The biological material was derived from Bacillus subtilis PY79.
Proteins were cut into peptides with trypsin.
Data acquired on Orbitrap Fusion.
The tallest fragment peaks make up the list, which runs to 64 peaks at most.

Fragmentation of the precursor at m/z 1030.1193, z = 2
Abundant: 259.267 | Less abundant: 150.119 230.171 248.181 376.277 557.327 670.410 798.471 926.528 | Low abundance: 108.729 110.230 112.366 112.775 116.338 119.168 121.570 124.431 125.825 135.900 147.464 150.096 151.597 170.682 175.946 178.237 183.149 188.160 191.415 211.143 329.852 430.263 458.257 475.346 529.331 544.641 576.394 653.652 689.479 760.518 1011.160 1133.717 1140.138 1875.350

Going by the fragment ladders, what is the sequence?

The precursor appears at m/z 1030.1193 with charge 2+; its neutral mass is 2058.224 Da.

Here is the y series, read from the C-terminus and starting from water plus a proton (19.018):
y1 376.277: +357.259 = K(+229.16)
y2 475.346: +99.069 = V
y3 576.394: +101.048 = T
y4 689.479: +113.085 = L/I
y5 760.518: +71.039 = A
y(n) 1133.717: +373.199 = unidentified residues
Last y -> MH+ (whole peptide): 925.51 = unidentified residues

b ladder (N-terminus first), start = proton (1.007):
b(n) 458.257: +457.250 = a gap that fits M + P, or N + N, after taking off the terminal +229.16 (order open)
b(n) 557.327: +99.070 = V
b(n) 670.410: +113.083 = L/I
b(n) 798.471: +128.061 = Q
b(n) 926.528: +128.057 = Q

From these steps alone: [gap 457.250]VLQQ[gap 373.199]ALTVK(tmt). Mass does not tell L from I, so L stands for either.

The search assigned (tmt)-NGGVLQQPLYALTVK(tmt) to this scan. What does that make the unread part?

457.250 = (tmt)-NGG (calculated 457.249)
373.199 = PLY (calculated 373.200)
Its calculated mass is 2058.224 Da, and the precursor gives 2058.224.

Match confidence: 0.99
Ion assignments:
| m/z | ion |
|---|---|
| 230.171 | intact tag |
| 376.277 | y1 |
| 430.263 | a3 |
| 458.257 | b3 |
| 475.346 | y2 |
| 529.331 | a4 |
| 557.327 | b4 |
| 576.394 | y3 |
| 670.410 | b5 |
| 689.479 | y4 |
| 760.518 | y5 |
| 798.471 | b6 |
| 926.528 | b7 |
| 1133.717 | y8 |